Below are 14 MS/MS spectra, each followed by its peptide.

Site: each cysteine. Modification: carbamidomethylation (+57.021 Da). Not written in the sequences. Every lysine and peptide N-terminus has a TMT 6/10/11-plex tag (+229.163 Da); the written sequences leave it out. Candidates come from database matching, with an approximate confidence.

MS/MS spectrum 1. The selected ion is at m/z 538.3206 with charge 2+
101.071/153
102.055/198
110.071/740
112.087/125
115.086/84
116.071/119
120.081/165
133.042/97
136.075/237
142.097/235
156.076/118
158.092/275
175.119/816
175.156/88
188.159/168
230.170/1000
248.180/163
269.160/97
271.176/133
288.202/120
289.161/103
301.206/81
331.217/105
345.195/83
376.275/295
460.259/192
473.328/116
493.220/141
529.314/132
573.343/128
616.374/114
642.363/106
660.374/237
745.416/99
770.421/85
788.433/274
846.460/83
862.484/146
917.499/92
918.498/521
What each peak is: 175.12 y1, 288.20 y2, 616.37 y5, 745.42 y6, 331.22 b1, 460.26 b2, 573.34 b3, 660.37 b4, 788.43 b5, 158.09 y1-NH3, 271.18 y2-NH3, 642.36 b4-H2O, 770.42 b5-H2O, 529.31 precursor-H2O^2+, 101.07 imm. Q, 102.06 imm. E, 112.09 imm. R-NH3, 230.17 tag ion
Ranked matches:
1) TELSQLR: 98%
Calculated monoisotopic mass: 1074.6236 Da | Error: +2.8 ppm | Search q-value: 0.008 | Protein match: Large ribosomal subunit protein uL29 (NEMVEDRAFT_v1g246818, A7SQT2)

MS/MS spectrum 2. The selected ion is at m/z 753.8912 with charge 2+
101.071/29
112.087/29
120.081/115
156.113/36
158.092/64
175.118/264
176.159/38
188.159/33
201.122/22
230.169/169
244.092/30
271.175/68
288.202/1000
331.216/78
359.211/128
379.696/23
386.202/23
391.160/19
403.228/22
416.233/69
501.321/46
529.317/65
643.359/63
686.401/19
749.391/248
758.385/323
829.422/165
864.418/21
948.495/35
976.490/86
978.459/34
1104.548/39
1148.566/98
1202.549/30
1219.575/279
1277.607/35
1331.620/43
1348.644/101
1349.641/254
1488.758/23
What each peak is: 175.12 y1, 288.20 y2, 403.23 y3, 749.39 y6, 864.42 y7, 978.46 y8, 1148.57 y10, 359.21 b1, 416.23 b2, 529.32 b3, 643.36 b4, 758.39 b5, 829.42 b6, 976.49 b7, 1104.55 b8, 1219.58 b9, 158.09 y1-NH3, 271.18 y2-NH3, 386.20 y3-NH3, 1202.55 b9-NH3, 331.22 a1, 501.32 a3, 948.50 a7, 244.09 internal QD, 391.16 internal FQD, 101.07 imm. Q, 112.09 imm. R-NH3, 120.08 imm. F, 230.17 tag ion
Ranked matches:
1) EGLNDAFQDLR: 99%
Calculated monoisotopic mass: 1505.7677 Da | Error: +0.1 ppm | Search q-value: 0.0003

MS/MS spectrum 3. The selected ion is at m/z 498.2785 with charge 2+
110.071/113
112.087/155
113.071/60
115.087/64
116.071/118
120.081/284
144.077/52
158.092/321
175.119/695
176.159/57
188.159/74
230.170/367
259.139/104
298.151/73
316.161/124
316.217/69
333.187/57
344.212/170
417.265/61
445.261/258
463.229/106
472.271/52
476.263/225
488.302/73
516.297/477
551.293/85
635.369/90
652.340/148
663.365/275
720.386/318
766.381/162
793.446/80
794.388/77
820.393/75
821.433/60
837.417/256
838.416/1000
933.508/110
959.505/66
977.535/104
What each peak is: 175.12 y1, 333.19 y3, 551.29 y5, 652.34 y6, 344.21 b1, 445.26 b2, 516.30 b3, 663.37 b4, 720.39 b5, 821.43 b6, 158.09 y1-NH3, 259.14 y2-NH3, 316.16 y3-NH3, 463.23 y4-NH3, 316.22 a1, 417.27 a2, 488.30 a3, 635.37 a4, 112.09 imm. R-NH3, 120.08 imm. F, 230.17 tag ion
Ranked matches:
1) NTAFGTR: 99%
Calculated monoisotopic mass: 994.5399 Da | Error: +2.6 ppm | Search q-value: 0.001 | Protein match: EGF-like domain-containing protein (NEMVEDRAFT_v1g193237, A7ST24)

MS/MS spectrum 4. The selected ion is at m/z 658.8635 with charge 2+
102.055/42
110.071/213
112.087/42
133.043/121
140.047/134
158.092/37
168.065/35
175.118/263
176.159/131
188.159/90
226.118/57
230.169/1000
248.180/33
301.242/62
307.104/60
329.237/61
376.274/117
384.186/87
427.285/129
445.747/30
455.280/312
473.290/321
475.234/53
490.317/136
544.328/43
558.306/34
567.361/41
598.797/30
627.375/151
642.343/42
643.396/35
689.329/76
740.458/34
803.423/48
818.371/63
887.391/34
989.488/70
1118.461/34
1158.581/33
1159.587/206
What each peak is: 175.12 y1, 329.24 b1, 544.33 b3, 643.40 b4, 803.42 b5, 158.09 y1-NH3, 384.19 y3-NH3, 301.24 a1, 102.06 imm. E, 112.09 imm. R-NH3, 133.04 imm. C(cam), 230.17 tag ion
Ranked matches:
1) VNTVCLPER: 90%
Calculated monoisotopic mass: 1315.7121 Da | Error: +0.3 ppm | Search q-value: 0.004 | Protein match: Peptidase S1 domain-containing protein (NEMVEDRAFT_v1g2158, A7SZF8)

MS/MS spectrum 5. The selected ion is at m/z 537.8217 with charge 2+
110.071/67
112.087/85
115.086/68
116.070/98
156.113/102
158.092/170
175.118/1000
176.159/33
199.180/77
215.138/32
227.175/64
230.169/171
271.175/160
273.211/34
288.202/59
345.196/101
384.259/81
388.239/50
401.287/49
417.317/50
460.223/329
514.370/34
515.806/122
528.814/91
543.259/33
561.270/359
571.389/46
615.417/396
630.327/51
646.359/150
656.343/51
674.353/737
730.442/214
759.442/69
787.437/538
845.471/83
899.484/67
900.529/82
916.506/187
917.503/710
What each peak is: 175.12 y1, 288.20 y2, 401.29 y3, 514.37 y4, 615.42 y5, 730.44 y6, 345.20 b1, 460.22 b2, 561.27 b3, 674.35 b4, 787.44 b5, 900.53 b6, 158.09 y1-NH3, 271.18 y2-NH3, 384.26 y3-NH3, 543.26 b3-H2O, 656.34 b4-H2O, 646.36 a4, 759.44 a5, 528.81 precursor-H2O^2+, 199.18 internal IL-CO, 215.14 internal TI, 227.18 internal IL, 112.09 imm. R-NH3, 230.17 tag ion
Ranked matches:
1) DDTILLR: 99%
Calculated monoisotopic mass: 1073.6284 Da | Error: +0.4 ppm | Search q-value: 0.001 | Protein match: Heat shock protein 60 (NEMVEDRAFT_v1g178049, A7RHS7)

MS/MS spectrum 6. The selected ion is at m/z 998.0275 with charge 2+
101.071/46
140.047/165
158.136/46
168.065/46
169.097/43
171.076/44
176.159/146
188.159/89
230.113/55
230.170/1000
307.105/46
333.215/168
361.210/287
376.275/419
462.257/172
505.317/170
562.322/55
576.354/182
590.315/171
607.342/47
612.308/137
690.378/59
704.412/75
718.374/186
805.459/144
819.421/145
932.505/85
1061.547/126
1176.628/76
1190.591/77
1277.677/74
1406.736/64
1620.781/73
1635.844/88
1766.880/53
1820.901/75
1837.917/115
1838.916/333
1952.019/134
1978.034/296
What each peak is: 376.28 y1, 505.32 y2, 576.35 y3, 704.41 y4, 805.46 y5, 1176.63 y8, 1277.68 y9, 361.21 b1, 462.26 b2, 590.32 b3, 718.37 b4, 819.42 b5, 932.51 b6, 1061.55 b7, 1190.59 b8, 333.22 a1, 562.32 a3, 690.38 a4, 230.11 internal TQ, 101.07 imm. Q, 230.17 tag ion
Ranked matches:
1) MTQQTLEETQAEK: 99%
Calculated monoisotopic mass: 1994.0396 Da | Error: +0.4 ppm | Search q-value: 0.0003 | Protein match: Myosin motor domain-containing protein (NEMVEDRAFT_v1g60683, A7RUF8)

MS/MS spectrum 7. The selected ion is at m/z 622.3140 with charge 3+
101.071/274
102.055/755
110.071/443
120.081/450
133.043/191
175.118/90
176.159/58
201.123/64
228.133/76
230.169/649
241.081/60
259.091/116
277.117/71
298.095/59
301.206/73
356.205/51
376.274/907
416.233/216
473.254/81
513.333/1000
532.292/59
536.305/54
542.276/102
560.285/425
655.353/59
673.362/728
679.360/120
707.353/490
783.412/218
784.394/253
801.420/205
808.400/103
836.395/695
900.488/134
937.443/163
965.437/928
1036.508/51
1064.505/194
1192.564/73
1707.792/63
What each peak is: 376.27 y1, 513.33 y2, 673.36 y3, 801.42 y4, 900.49 y5, 301.21 b1, 416.23 b2, 473.25 b3, 560.29 b4, 707.35 b5, 836.40 b6, 965.44 b7, 1064.51 b8, 1192.56 b9, 655.35 y3-H2O, 783.41 y4-H2O, 784.39 y4-NH3, 542.28 b4-H2O, 532.29 a4, 679.36 a5, 808.40 a6, 937.44 a7, 1036.51 a8, 228.13 internal VQ, 241.08 internal EE-H2O, 259.09 internal EE, 277.12 internal FE, 298.10 internal CH, 101.07 imm. Q, 102.06 imm. E, 110.07 imm. H, 120.08 imm. F, 133.04 imm. C(cam), 230.17 tag ion
Ranked matches:
1) ADGSFEEVQCHK: 99%
Calculated monoisotopic mass: 1863.9191 Da | Error: +0.6 ppm | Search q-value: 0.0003 | Protein match: Thyroglobulin type-1 domain-containing protein (NEMVEDRAFT_v1g107566, A7S7C0)

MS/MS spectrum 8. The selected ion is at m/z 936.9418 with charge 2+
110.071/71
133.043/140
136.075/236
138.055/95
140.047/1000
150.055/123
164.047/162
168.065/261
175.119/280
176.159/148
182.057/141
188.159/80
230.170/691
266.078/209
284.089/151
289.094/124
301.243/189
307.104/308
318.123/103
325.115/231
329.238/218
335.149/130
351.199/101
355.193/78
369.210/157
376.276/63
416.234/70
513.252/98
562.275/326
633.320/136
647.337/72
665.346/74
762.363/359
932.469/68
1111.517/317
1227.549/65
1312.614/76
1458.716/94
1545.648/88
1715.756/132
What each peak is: 175.12 y1, 335.15 y2, 562.28 y4, 1111.52 y9, 329.24 b1, 647.34 b4, 762.36 b5, 932.47 b7, 318.12 y2-NH3, 301.24 a1, 133.04 imm. C(cam), 136.08 imm. Y, 230.17 tag ion
Ranked matches:
1) VCGTDGITYDNLCR: 99%
Calculated monoisotopic mass: 1871.8709 Da | Error: -1.0 ppm | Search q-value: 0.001 | Protein match: Kazal-like domain-containing protein (NEMVEDRAFT_v1g107530, A7S7E2)

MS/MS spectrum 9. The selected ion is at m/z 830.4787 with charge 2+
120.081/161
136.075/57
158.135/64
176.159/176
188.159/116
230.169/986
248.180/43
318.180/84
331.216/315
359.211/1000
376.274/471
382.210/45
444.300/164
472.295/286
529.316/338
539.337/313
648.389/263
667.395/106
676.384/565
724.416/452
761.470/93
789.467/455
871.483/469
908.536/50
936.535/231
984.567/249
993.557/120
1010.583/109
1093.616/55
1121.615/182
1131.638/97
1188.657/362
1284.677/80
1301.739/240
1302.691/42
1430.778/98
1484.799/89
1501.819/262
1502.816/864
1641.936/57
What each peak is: 376.27 y1, 539.34 y2, 667.40 y3, 724.42 y4, 871.48 y5, 984.57 y6, 1131.64 y7, 1188.66 y8, 1301.74 y9, 359.21 b1, 472.30 b2, 529.32 b3, 676.38 b4, 789.47 b5, 936.54 b6, 993.56 b7, 1121.62 b8, 1284.68 b9, 331.22 a1, 444.30 a2, 648.39 a4, 761.47 a5, 908.54 a6, 1093.62 a8, 318.18 internal IGF, 120.08 imm. F, 136.08 imm. Y, 230.17 tag ion
Ranked matches:
1) EIGFLFGQYK: 99%
Calculated monoisotopic mass: 1658.9438 Da | Error: -0.6 ppm | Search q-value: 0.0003

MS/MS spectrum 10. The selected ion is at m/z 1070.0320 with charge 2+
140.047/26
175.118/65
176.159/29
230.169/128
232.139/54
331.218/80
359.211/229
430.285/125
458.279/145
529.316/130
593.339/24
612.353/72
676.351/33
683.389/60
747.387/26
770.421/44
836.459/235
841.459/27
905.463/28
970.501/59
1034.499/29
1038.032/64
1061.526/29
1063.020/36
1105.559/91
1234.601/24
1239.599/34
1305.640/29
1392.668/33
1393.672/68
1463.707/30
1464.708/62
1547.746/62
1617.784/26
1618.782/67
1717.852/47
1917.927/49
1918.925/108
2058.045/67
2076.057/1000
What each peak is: 175.12 y1, 232.14 y2, 593.34 y5, 836.46 y8, 1105.56 y11, 1234.60 y12, 1305.64 y13, 1392.67 y14, 1463.71 y15, 359.21 b1, 458.28 b2, 529.32 b3, 676.35 b4, 747.39 b5, 905.46 b7, 1034.50 b8, 1617.78 y17-CH4SO, 612.35 b4-CH4SO, 683.39 b5-CH4SO, 770.42 b6-CH4SO, 841.46 b7-CH4SO, 970.50 b8-CH4SO, 1239.60 b11-CH4SO, 331.22 a1, 1038.03 precursor-CH4SO^2+, 230.17 tag ion
Ranked matches:
1) EVAM[+15.9949]ASAEGPDGSVYVVGR: 99%
Calculated monoisotopic mass: 2138.0517 Da | Error: -1.0 ppm | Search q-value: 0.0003 | Protein match: SCP domain-containing protein (NEMVEDRAFT_v1g214210, A7SLP0)

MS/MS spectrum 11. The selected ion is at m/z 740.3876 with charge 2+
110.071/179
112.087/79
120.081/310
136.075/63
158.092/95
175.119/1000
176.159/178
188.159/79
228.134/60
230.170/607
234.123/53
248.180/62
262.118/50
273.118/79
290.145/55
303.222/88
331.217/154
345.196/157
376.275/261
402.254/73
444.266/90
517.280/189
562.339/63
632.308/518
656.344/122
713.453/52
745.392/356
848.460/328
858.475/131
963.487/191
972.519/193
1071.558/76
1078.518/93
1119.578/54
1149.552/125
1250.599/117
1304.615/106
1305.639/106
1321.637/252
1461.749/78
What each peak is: 175.12 y1, 290.15 y2, 848.46 y7, 963.49 y8, 1078.52 y9, 1149.55 y10, 331.22 b1, 402.25 b2, 517.28 b3, 632.31 b4, 745.39 b5, 858.48 b6, 972.52 b7, 1119.58 b8, 1305.64 b10, 158.09 y1-NH3, 273.12 y2-NH3, 303.22 a1, 228.13 internal IN, 234.12 internal NF-CO, 262.12 internal NF, 112.09 imm. R-NH3, 120.08 imm. F, 230.17 tag ion
Ranked matches:
1) TADDIINFADR: 99%
Calculated monoisotopic mass: 1478.7568 Da | Error: +2.6 ppm | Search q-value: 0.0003 | Protein match: Fibronectin type-III domain-containing protein (NEMVEDRAFT_v1g242265, A7S1W3)

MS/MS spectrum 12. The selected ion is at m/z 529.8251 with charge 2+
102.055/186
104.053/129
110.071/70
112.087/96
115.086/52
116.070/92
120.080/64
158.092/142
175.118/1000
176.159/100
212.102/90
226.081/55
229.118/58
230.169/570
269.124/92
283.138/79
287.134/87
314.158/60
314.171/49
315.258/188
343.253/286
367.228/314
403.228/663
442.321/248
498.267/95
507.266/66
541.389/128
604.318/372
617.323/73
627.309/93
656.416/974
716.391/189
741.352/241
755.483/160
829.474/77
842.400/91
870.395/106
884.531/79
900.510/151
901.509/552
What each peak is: 175.12 y1, 403.23 y3, 617.32 y5, 716.39 y6, 343.25 b1, 442.32 b2, 541.39 b3, 656.42 b4, 755.48 b5, 884.53 b6, 158.09 y1-NH3, 287.13 y2-NH3, 315.26 a1, 229.12 internal VE, 314.17 internal VVD, 102.06 imm. E, 112.09 imm. R-NH3, 230.17 tag ion
Ranked matches:
1) IVVDVER: 99%
Calculated monoisotopic mass: 1057.6334 Da | Error: +2.1 ppm | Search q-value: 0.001 | Protein match: U1 small nuclear ribonucleoprotein 70 kDa (NEMVEDRAFT_v1g118365, A7SHB5)

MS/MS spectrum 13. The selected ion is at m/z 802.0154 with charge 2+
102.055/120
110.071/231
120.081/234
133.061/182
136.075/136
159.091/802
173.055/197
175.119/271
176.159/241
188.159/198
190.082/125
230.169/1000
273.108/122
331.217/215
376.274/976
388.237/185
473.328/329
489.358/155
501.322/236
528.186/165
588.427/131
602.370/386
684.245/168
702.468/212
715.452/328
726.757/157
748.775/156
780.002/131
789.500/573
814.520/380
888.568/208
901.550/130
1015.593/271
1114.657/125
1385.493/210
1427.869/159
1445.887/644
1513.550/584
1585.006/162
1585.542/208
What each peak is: 376.27 y1, 489.36 y2, 588.43 y3, 702.47 y4, 789.50 y5, 888.57 y6, 331.22 b1, 388.24 b2, 501.32 b3, 602.37 b4, 715.45 b5, 814.52 b6, 901.55 b7, 1015.59 b8, 1114.66 b9, 473.33 a3, 230.17 tag ion
Ranked matches:
1) TGLTLVSNVIK: 99%
Calculated monoisotopic mass: 1602.0122 Da | Error: +2.5 ppm | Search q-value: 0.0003 | Protein match: Glycerol-3-phosphate dehydrogenase [NAD(+)] (NEMVEDRAFT_v1g211642, A7SFV6)

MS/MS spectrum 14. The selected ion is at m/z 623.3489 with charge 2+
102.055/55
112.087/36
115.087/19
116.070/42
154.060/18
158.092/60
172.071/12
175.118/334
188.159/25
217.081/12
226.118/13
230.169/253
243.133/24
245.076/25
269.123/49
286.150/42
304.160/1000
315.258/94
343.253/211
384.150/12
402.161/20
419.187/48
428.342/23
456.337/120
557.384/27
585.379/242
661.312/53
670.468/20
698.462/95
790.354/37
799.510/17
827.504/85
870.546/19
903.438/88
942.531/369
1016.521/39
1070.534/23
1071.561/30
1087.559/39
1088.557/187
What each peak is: 175.12 y1, 304.16 y2, 419.19 y3, 661.31 y5, 790.35 y6, 903.44 y7, 343.25 b1, 456.34 b2, 585.38 b3, 698.46 b4, 827.50 b5, 942.53 b6, 158.09 y1-NH3, 286.15 y2-H2O, 402.16 y3-NH3, 315.26 a1, 428.34 a2, 557.38 a3, 670.47 a4, 799.51 a5, 217.08 internal ED-CO, 243.13 internal IE, 245.08 internal ED, 102.06 imm. E, 112.09 imm. R-NH3, 230.17 tag ion
Ranked matches:
1) LIEIEDER: 99%
Calculated monoisotopic mass: 1244.6815 Da | Error: +1.4 ppm | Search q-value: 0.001 | Protein match: 40S ribosomal protein S6 (NEMVEDRAFT_v1g245093, A7SGC3)

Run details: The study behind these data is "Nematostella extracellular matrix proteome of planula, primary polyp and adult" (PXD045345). The sample comes from Nematostella vectensis. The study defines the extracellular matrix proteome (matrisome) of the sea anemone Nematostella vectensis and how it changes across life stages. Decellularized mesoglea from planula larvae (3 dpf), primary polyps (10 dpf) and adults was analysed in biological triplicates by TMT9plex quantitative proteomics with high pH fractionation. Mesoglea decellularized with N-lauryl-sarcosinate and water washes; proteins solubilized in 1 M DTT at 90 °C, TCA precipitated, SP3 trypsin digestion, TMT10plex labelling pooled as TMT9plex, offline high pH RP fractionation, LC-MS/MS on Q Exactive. Protease: trypsin. Instrument | Q Exactive.